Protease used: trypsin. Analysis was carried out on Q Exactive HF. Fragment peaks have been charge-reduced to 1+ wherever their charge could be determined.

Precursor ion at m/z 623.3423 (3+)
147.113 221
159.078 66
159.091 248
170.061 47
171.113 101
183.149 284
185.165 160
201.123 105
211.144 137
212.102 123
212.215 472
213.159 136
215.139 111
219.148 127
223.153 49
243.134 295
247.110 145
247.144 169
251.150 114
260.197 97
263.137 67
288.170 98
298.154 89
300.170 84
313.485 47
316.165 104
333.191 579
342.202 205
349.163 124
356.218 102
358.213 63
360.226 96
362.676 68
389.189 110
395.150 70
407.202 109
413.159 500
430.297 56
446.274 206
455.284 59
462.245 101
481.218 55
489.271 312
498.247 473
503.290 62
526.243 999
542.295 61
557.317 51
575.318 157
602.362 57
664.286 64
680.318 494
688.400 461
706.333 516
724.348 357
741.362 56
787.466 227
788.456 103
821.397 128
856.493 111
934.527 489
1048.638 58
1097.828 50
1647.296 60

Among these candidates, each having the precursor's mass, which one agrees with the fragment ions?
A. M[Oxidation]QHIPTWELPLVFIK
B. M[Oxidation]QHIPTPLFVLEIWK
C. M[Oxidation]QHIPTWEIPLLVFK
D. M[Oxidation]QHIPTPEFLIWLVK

Candidate B. Matched b and y fragment ions: 6 for A, 12 for B, 5 for C and 6 for D.

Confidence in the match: 98%
Explained peaks: [(147.11, "y1"), (159.09, "imm W"), (183.15, "int IP-CO"), (185.17, "int VL-CO"), (211.14, "int IP"), (212.10, "b2-CH4SO"), (213.16, "int VL"), (215.14, "int LE-CO"), (219.15, "int FV-CO"), (223.15, "int HI-CO"), (243.13, "int LE"), (247.14, "int FV"), (251.15, "int HI"), (300.17, "int IW"), (316.17, "y2-NH3"), (333.19, "y2"), (342.20, "int VLE"), (349.16, "b3-CH4SO"), (356.22, "int LEI"), (358.21, "int PLF"), (360.23, "int LFV"), (362.68, "b6 2+"), (395.15, "b3-H2O"), (413.16, "b3"), (446.27, "y3"), (455.28, "int VLEI"), (462.25, "b4-CH4SO"), (489.27, "int FVLE"), (498.25, "a4"), (526.24, "b4"), (542.30, "int LEIW"), (575.32, "y4"), (688.40, "y5"), (706.33, "b6-H2O"), (724.35, "b6"), (787.47, "y6"), (788.46, "y13-NH3 2+"), (821.40, "b7"), (934.53, "y7")]